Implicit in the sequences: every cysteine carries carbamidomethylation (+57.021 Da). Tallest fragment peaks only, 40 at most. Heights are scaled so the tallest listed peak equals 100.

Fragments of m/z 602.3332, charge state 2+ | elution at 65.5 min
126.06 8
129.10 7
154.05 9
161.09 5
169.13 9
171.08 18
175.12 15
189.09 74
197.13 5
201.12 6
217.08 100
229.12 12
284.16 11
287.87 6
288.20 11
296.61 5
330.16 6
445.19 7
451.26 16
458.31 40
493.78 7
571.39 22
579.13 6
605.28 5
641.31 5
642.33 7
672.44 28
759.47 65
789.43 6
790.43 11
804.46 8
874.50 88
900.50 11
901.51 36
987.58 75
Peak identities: 175.12 -> y1; 288.20 -> y2; 458.31 -> y4; 571.39 -> y5; 672.44 -> y6; 759.47 -> y7; 874.50 -> y8; 987.58 -> y9; 217.08 -> b2; 330.16 -> b3; 189.09 -> a2; 201.12 -> LD-CO internal; 229.12 -> LD internal
Ranked matches:
- SELDSTLGLLR (99%)
Mods: none
Share of listed intensity explained: 72%
Bond coverage: 8 of 10
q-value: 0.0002
Organism: Aspergillus oryzae
Observed mass: 1202.652 Da

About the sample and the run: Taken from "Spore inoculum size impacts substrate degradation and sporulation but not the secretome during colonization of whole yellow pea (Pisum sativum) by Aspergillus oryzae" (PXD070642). Species listed for the study: Lathyrus oleraceus and Aspergillus oryzae RIB40. The digest was prepared with trypsin. Data acquired on Orbitrap Exploris 480.